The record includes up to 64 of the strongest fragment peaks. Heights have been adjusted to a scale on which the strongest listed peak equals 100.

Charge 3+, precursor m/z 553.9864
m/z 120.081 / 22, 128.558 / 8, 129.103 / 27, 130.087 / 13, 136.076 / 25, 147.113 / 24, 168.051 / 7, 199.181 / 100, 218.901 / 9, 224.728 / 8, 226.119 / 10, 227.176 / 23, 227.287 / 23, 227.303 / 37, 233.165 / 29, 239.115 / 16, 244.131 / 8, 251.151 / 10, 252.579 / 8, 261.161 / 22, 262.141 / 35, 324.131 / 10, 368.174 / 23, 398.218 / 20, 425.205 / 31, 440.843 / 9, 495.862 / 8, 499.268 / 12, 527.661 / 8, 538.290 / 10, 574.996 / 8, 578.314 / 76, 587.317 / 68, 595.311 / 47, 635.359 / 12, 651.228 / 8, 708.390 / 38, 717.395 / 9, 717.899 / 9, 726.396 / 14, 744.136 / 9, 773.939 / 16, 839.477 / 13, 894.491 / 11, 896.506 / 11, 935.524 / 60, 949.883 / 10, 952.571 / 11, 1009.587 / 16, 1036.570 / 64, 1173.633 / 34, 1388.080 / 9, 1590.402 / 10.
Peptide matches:
1. ILFIHTGGLLGLYDK (confident)
Mods: none | Chemical formula: C80H126N18O20 | Calculated monoisotopic mass: 1658.9396 Da | Share of listed intensity explained: 75% | Bonds covered: 12 of 14 | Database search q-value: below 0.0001 | Measured neutral mass: 1658.937 Da
Annotated peaks: 147.113 (y1); 262.141 (y2); 425.205 (y3); 538.290 (y4); 595.311 (y5); 708.390 (y6); 935.524 (y9); 1036.570 (y10); 1173.633 (y11); 587.317 (y11 2+); 717.395 (y13 2+); 773.939 (y14 2+); 227.176 (b2); 839.477 (b8); 952.571 (b9); 129.103 (y1-H2O); 130.087 (y1-NH3); 244.131 (y2-H2O); 578.314 (y11-H2O 2+); 199.181 (a2); 233.165 (int LF-CO); 239.115 (int HT); 251.151 (int IH); 261.161 (int LF); 398.218 (int FIH); 499.268 (int FIHT); 120.081 (F immonium); 136.076 (Y immonium); 717.899 (y13 2+ isotope)

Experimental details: The material is from Arabidopsis thaliana. The sample: strain: Col-0; material: seedlings, 7-day-old; extract: streptavidin pull-down of biotinylated proteins, on-bead trypsin digest. enzyme=trypsin. Instrument = Orbitrap Exploris 480; fragmentation = HCD.